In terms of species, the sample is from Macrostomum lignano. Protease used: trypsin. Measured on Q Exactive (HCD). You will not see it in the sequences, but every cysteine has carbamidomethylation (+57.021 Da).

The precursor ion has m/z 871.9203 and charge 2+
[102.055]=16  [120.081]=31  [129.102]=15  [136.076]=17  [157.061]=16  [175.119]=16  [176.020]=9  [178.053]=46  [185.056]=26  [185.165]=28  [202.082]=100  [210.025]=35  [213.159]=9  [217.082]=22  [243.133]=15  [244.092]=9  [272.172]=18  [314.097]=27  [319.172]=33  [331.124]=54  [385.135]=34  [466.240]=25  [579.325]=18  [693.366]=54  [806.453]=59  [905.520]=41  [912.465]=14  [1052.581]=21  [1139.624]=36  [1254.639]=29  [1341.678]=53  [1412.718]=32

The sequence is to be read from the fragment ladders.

Precursor (2+) at m/z 871.9203: neutral mass 1741.826 Da.

With water plus a proton (19.018) as the starting point, the y ladder from the C-terminus reads:
y1 175.119: +156.101 = R
y3 319.172: +144.053 = a gap, perhaps G + S
y4 466.240: +147.068 = F
y5 579.325: +113.085 = L/I
y6 693.366: +114.041 = N
y7 806.453: +113.087 = L/I
y8 905.520: +99.067 = V
y9 1052.581: +147.061 = F
y10 1139.624: +87.043 = S
y11 1254.639: +115.015 = D
y12 1341.678: +87.039 = S
y13 1412.718: +71.040 = A
Spacing between the final y ion and MH+: 330.12 = an unread stretch

b-ion ladder, read starting at the N-terminus, from a single proton (1.007):
b2 202.082: +201.075 = a gap, perhaps N + S
b3 331.124: +129.042 = E

The steps fix <gap 201.075>EASDSFVLNLF<gap 144.053>R, where a mass stands for residues that they leave open. Leu and Ile weigh the same, so both are written L.

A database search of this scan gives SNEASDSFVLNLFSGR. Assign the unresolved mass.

SN accounts for the 201.075 gap (calc. 201.075).
SG accounts for the 144.053 gap (calc. 144.053).
Whole peptide: calculated 1741.827 Da, measured 1741.826.

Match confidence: 99%
Peak identities: imm(E) (102.055); imm(F) (120.081); y1 (175.119); b2-NH3 (185.056); internal VL-CO (185.165); b2 (202.082); internal VL (213.159); internal NE (244.092); b3-NH3 (314.097); y3 (319.172); b3 (331.124); b4-NH3 (385.135); y4 (466.240); y5 (579.325); y6 (693.366); y7 (806.453); y8 (905.520); y9 (1052.581); y10 (1139.624); y11 (1254.639); y12 (1341.678); y13 (1412.718)